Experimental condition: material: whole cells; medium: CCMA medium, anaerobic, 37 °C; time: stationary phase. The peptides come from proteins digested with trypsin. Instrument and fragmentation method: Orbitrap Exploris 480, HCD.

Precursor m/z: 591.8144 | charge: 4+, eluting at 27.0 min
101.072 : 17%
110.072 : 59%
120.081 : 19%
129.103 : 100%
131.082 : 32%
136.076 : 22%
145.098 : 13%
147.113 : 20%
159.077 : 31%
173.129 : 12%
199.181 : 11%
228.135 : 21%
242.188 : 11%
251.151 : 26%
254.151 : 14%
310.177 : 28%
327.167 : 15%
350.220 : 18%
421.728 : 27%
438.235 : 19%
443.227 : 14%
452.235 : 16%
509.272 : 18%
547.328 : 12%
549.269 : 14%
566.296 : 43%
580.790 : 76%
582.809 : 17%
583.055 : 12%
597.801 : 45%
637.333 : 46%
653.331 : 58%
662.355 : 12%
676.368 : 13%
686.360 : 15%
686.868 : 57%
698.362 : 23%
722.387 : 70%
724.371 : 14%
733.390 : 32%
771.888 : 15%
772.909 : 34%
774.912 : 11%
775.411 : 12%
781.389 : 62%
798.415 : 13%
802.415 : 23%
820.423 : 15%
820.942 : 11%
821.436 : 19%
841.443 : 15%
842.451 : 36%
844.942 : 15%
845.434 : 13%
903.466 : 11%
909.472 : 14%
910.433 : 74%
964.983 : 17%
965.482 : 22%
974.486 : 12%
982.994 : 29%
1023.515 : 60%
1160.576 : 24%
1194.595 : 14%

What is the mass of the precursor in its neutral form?
2363.228 Da, the result of (m/z minus 1.00728) times 4.

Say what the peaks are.
- y1 +K, 147.11
- y2 +Y, 310.18
- y3 +Q, 438.24
- y4 +A, 509.27
- y5 +G, 566.30
- y6 +S, 653.33
- y6(2+), 327.17
- y7 +A, 724.37
- y8 +G, 781.39
- y9 +E, 910.43
- y10 +L, 1023.52
- y11 +H, 1160.58
- y11(2+), 580.79
- y12(2+) +L, 637.33
- y13(2+) +V, 686.87
- y14(2+) +A, 722.39
- y15(2+) +T, 772.91
- y17(2+) +GS, 844.94
- y19(2+) +FE, 982.99
- y20(3+) +K, 698.36
- b2 +AS, 159.08
- b5 +IKF, 547.33
- b6 +E, 676.37
- b7 +G, 733.39
- b8 +S, 820.42
- b16(2+), 820.94
- y1-H2O, 129.10
- y5-NH3, 549.27
- b3-H2O, 254.15
- b8-H2O, 802.42
- b9-H2O, 903.47
- b9-H2O(2+), 452.24
- b13-H2O(2+), 662.36
- a2, 131.08
- internal-IK, 242.19
- internal-LH, 251.15
- internal-VLH, 350.22
- imm. Q, 101.07
- imm. H, 110.07
- imm. F, 120.08
- imm. Y, 136.08
- b16(2+) iso1, 821.44

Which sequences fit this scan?
ASIKFEGSTAVLHLEGASGAQYK - firm, 99%